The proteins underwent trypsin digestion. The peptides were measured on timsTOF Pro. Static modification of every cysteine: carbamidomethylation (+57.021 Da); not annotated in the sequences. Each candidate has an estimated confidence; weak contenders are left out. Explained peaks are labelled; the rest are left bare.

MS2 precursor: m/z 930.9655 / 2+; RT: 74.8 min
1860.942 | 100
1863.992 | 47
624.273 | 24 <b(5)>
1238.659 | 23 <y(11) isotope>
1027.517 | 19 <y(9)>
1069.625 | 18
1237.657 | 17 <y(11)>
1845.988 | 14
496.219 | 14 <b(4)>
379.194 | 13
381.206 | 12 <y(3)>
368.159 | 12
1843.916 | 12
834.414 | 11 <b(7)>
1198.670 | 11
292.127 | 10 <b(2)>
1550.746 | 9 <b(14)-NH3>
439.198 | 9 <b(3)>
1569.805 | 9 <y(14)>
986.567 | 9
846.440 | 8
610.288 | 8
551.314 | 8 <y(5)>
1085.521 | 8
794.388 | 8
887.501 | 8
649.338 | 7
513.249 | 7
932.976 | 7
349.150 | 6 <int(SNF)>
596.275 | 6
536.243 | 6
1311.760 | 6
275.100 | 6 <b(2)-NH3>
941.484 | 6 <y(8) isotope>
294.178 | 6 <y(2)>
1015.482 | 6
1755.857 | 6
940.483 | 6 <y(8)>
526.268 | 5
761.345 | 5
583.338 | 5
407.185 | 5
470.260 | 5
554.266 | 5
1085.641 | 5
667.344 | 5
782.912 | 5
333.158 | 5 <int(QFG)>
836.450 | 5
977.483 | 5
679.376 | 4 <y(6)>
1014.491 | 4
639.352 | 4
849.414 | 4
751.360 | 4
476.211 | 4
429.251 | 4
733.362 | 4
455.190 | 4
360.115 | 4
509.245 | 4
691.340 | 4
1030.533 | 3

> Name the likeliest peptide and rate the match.
YQFGQPISNFQGISFK
Probability correct: 99%

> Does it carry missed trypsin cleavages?
No missed sites.

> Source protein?
Cyclohex-1-ene-1-carbonyl-CoA dehydrogenase (BKM63_10785, A0A1J7BTS1), residues 269 to 284 (other genes whose proteins hold it: 1).